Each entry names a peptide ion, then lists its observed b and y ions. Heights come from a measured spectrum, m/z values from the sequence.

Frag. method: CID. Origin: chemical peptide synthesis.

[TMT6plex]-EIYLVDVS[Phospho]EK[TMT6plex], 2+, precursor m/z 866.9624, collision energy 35
[962.540,100] (b6)
[771.385,81] (y4)
[847.513,64] (b5)
[376.276,34] (y1)
[748.444,34] (b4)
[505.318,27] (y2)
[472.297,24] (b2)
[635.360,24] (b3)
[359.213,19] (b1)
[672.317,18] (y3)
[886.412,17] (y5)
[1061.608,14] (b7)
[1357.649,12] (b9)
[985.480,10] (y6)
[687.860,9] (y9^2+)
[1098.565,9] (y7)
[1374.712,8] (y9)
[493.244,4] (y6^2+)
[1261.628,4] (y8)
[443.710,2] (y5^2+)
[631.318,2] (y8^2+)
[549.786,1] (y7^2+)

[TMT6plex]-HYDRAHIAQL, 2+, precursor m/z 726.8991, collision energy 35
[661.352,100] (b9^2+)
[645.319,53] (b3)
[808.479,49] (y7)
[597.323,41] (b8^2+)
[561.804,31] (b7^2+)
[505.262,30] (b6^2+)
[1086.569,17] (y9)
[652.378,11] (y6)
[367.229,7] (b1)
[581.341,6] (y5)
[801.421,6] (b4)
[923.506,6] (y8)
[1009.517,5] (b6)
[530.292,4] (b2)
[872.458,4] (b5)
[1193.638,4] (b8)
[444.282,2] (y4)
[1122.601,2] (b7)
[260.160,1] (y2)

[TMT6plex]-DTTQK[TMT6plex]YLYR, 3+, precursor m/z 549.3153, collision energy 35
[651.374,100] (y8^2+)
[654.882,88] (b7^2+)
[736.414,73] (b8^2+)
[598.340,62] (b6^2+)
[516.808,45] (b5^2+)
[345.197,26] (b1)
[175.119,15] (y1)
[486.297,7] (y5^2+)
[600.851,6] (y7^2+)
[614.330,6] (y4)
[446.245,5] (b2)
[338.182,4] (y2)
[451.266,3] (y3)
[675.351,3] (b4)
[971.588,1] (y5)

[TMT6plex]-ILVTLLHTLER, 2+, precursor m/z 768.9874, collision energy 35
[1194.720,100] (y10)
[456.338,71] (b2)
[982.568,64] (y8)
[343.254,63] (b1)
[1081.636,62] (y9)
[656.454,60] (b4)
[555.407,50] (b3)
[882.623,47] (b6)
[655.352,40] (y5)
[681.932,36] (b10^2+)
[881.520,24] (y7)
[1362.856,23] (b10)
[560.868,20] (b8^2+)
[518.293,14] (y4)
[1019.681,11] (b7)
[510.344,9] (b7^2+)
[617.410,8] (b9^2+)
[597.864,5] (y10^2+)
[491.788,4] (y8^2+)
[541.322,4] (y9^2+)
[1120.729,4] (b8)
[417.246,3] (y3)
[1233.813,2] (b9)
[304.162,1] (y2)
[384.722,1] (y6^2+)
[441.264,1] (y7^2+)

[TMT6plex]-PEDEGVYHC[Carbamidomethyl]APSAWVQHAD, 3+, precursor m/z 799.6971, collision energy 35
[1028.475,100] (b16^2+)
[755.347,94] (y6)
[658.793,56] (b9^2+)
[1010.469,53] (y9)
[694.311,47] (b10^2+)
[964.446,47] (b15^2+)
[1019.488,39] (b7)
[914.912,36] (b14^2+)
[578.777,28] (b8^2+)
[571.292,25] (b3)
[1035.934,25] (y18^2+)
[856.425,22] (b6)
[757.357,19] (b5)
[771.333,19] (y13^2+)
[1081.506,19] (y10)
[689.802,14] (y12^2+)
[1241.537,14] (y11)
[700.335,11] (b4)
[786.354,11] (b12^2+)
[821.872,11] (b13^2+)
[913.416,11] (y8)
[342.141,8] (y3)
[742.838,8] (b11^2+)
[849.378,8] (y15^2+)
[470.199,6] (y4)
[569.268,6] (y5)
[971.413,6] (y17^2+)
[1156.547,6] (b8)
[1387.615,6] (b10)
[456.266,3] (b2)
[457.212,3] (y8^2+)
[621.272,3] (y11^2+)
[826.384,3] (y7)

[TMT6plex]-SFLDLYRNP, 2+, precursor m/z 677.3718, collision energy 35
[692.382,100] (b4)
[662.362,85] (y5)
[619.840,77] (b8^2+)
[562.819,72] (b7^2+)
[805.466,20] (b5)
[549.278,10] (y4)
[577.355,10] (b3)
[968.529,10] (b6)
[464.271,8] (b2)
[777.389,7] (y6)
[1124.630,7] (b7)
[230.114,6] (y2)
[890.473,6] (y7)
[1037.542,6] (y8)
[317.202,5] (b1)
[386.215,2] (y3)
[445.740,2] (y7^2+)
[519.274,1] (y8^2+)

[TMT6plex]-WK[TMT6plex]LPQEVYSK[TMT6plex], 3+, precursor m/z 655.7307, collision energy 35
[620.876,100] (b6^2+)
[626.371,50] (y3)
[670.411,39] (b7^2+)
[443.799,33] (b3^2+)
[387.257,26] (b2^2+)
[725.440,25] (y4)
[1079.593,25] (y7)
[463.308,24] (y2)
[556.355,22] (b5^2+)
[775.471,19] (y9^2+)
[886.591,16] (b3)
[854.482,15] (y5)
[751.942,12] (b8^2+)
[376.276,11] (y1)
[773.507,9] (b2)
[416.250,7] (b1)
[540.300,7] (y7^2+)
[795.458,6] (b9^2+)
[983.644,6] (b4)
[1192.677,4] (y8)
[492.326,3] (b4^2+)
[982.541,3] (y6)
[596.842,2] (y8^2+)
[1111.703,2] (b5)
[1240.745,2] (b6)
[1339.814,2] (b7)
[313.689,1] (y3^2+)

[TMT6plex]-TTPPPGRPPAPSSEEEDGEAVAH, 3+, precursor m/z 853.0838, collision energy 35
[1201.689,100] (b10)
[1166.069,77] (b21^2+)
[987.984,62] (b17^2+)
[1116.535,42] (b20^2+)
[780.445,22] (b6)
[586.739,21] (y11^2+)
[1081.016,19] (b19^2+)
[801.428,16] (b14^2+)
[1063.493,16] (y21^2+)
[468.777,15] (b7^2+)
[432.266,14] (b2)
[1114.017,14] (y22^2+)
[583.283,13] (y6)
[601.348,13] (b10^2+)
[736.907,11] (b13^2+)
[930.470,9] (b16^2+)
[936.546,9] (b7)
[1016.495,9] (b18^2+)
[1014.966,8] (y20^2+)
[723.424,7] (b5)
[827.353,7] (y8)
[956.396,6] (y9)
[693.391,5] (b12^2+)
[762.826,5] (y15^2+)
[678.781,4] (y13^2+)
[331.218,3] (b1)
[529.318,3] (b3)
[917.914,3] (y18^2+)
[966.440,3] (y19^2+)
[1298.742,3] (b11)
[414.180,2] (y8^2+)
[630.255,2] (y12^2+)
[1172.470,2] (y11)
[1356.555,2] (y13)
[1385.774,2] (b12)
[1621.698,2] (y16)
[397.219,1] (y4)
[517.303,1] (b8^2+)
[526.262,1] (y5)
[649.875,1] (b11^2+)
[698.310,1] (y7)
[889.403,1] (y17^2+)

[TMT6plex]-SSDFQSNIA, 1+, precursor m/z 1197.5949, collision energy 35
[1108.547,100] (b8)
[995.463,95] (b7)
[519.261,40] (b3)
[794.388,35] (b5)
[881.420,18] (b6)
[666.330,15] (b4)
[404.214,2] (y4)

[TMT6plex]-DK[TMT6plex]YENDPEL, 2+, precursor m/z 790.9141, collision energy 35
[612.319,100] (b6^2+)
[725.367,6] (b8^2+)
[1223.631,6] (b6)
[497.784,3] (b4^2+)
[345.197,2] (b1)
[358.197,2] (y3)
[554.806,2] (b5^2+)
[1236.631,2] (y8)
[660.845,1] (b7^2+)
[879.373,1] (y7)
[994.561,1] (b4)